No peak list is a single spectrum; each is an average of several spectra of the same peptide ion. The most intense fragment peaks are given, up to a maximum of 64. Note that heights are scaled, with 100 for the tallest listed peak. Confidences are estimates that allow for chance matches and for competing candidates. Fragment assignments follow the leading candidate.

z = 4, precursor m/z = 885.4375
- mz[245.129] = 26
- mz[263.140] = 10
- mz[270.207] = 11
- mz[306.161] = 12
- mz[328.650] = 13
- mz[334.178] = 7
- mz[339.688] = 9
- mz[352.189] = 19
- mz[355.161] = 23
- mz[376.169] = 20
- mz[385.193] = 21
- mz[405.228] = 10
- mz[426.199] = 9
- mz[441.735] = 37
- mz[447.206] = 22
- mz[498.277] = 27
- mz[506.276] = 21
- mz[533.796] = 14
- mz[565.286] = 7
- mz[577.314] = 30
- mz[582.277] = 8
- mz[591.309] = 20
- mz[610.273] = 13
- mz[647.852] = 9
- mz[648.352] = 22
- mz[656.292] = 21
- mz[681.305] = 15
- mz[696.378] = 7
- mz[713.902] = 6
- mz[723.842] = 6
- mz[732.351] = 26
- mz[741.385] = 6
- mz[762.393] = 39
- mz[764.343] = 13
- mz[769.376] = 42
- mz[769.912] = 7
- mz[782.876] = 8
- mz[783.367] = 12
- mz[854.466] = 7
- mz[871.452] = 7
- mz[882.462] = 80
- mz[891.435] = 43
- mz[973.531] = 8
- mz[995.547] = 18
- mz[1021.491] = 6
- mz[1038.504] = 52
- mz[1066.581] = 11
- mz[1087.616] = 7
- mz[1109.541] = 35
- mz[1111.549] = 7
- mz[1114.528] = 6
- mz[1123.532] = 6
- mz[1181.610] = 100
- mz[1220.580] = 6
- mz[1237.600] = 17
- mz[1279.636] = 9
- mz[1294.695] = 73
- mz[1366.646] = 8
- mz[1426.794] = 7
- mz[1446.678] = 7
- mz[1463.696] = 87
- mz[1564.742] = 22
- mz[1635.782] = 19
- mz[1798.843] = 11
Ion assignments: 306.161 y2 +MR, 405.228 y3 +V, 506.276 y4 +T, 577.314 y5 +A, 648.352 y6 +A, 762.393 y7 +N, 891.435 y8 +E, 1038.504 y9 +F, 1109.541 y10 +A, 1237.600 y11 +Q, 1366.646 y12 +E, 1463.696 y13 +P, 732.351 y13++, 1564.742 y14 +T, 782.876 y14++, 1635.782 y15 +A, 1798.843 y16 +Y, 656.292 b6, 328.650 b6++, 769.376 b7 +L, 385.193 b7++, 882.462 b8 +L, 441.735 b8++, 995.547 b9 +L, 498.277 b9++, 1066.581 b10 +A, 533.796 b10++, 1181.610 b11 +D, 591.309 b11++, 1294.695 b12 +L, 647.852 b12++, 696.378 b13++ +P, 769.912 b14++ +F, 245.129 y4-NH3++, 1220.580 y11-NH3, 1446.678 y13-NH3, 723.842 y13-NH3++, 741.385 a7, 854.466 a8, 355.161 internal PEQ, 376.169 internal PFM, 426.199 internal PEQA, 447.206 internal PFMA, 610.273 internal PFMAY, 681.305 internal PFMAYA, 783.367 y14++ isotope
First choice: RGAPNC[+57.0215]LLLADLPFMAYATPEQAFENAATVMR (secure, 99%)
Theoretical neutral mass: 3537.7207 Da
Share of listed intensity explained: 88%
Protein match: 3-methyl-2-oxobutanoate hydroxymethyltransferase (panB, P31057)
Location: 74-105
Taxon: Escherichia coli
Residues whose order the peaks leave open: R1-C6, M15-A16, M31-R32

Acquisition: Sample species: Escherichia coli. MS2 fragmentation method: HCD.